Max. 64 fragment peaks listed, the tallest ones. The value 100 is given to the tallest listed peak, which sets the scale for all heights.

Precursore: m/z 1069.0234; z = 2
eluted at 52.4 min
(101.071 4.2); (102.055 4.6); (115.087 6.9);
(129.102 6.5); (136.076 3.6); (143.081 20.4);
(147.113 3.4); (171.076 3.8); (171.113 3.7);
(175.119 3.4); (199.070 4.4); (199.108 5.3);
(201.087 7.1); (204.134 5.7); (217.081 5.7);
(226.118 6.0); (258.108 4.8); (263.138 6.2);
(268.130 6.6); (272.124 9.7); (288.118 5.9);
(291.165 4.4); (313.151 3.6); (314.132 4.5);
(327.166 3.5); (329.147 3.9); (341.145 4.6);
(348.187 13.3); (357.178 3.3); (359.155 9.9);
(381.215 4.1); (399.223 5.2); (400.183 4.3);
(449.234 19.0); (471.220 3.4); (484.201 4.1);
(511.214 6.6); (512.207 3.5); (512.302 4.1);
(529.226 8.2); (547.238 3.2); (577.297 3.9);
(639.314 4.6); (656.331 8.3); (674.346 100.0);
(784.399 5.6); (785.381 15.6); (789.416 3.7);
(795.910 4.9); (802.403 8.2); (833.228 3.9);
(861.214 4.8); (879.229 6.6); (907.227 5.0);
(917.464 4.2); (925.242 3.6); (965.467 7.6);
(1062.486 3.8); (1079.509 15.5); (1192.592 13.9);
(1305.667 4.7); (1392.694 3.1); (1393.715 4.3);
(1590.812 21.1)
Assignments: 101.071 [imm. Q], 102.055 [imm. E], 115.087 [a2], 129.102 [y1-H2O], 136.076 [imm. Y], 143.081 [b2], 147.113 [y1], 171.113 [int(TP-CO)], 199.070 [int(ES-H2O)], 199.108 [int(TP)], 201.087 [int(AE)], 204.134 [y2], 217.081 [int(ES)], 226.118 [int(QP)], 272.124 [b3], 288.118 [int(AES)], 291.165 [y3], 327.166 [int(PQT)], 341.145 [b4-H2O], 348.187 [y4], 359.155 [b4], 399.223 [int(PTSL)], 449.234 [y5], 471.220 [int(PQTGS)], 529.226 [b6-H2O], 547.238 [b6], 577.297 [y6], 656.331 [y7-H2O], 674.346 [y7], 784.399 [y8-H2O], 785.381 [y8-NH3], 795.910 [y15++], 802.403 [y8], 965.467 [y9], 1062.486 [y10-NH3], 1079.509 [y10], 1192.592 [y11], 1305.667 [y12], 1590.812 [y15]
Proposed sequence: AAESSTPTSLLNYQPQTGSGK [99%]
Chemical formula: C90H145N25O35
Matched intensity: 78%
Bond coverage: 16 of 20
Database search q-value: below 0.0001
From protein: Uncharacterized protein, isoform A (Sag1, Q9VDN4)
Protein's organism: Drosophila melanogaster
Measured neutral mass: 2136.032 Da
Order not fixed by the main ion series: S5-T6, P7-S9

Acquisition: The sample was obtained from Drosophila melanogaster. The sample was digested using trypsin. The instrument was Q Exactive, and the fragmentation method was HCD.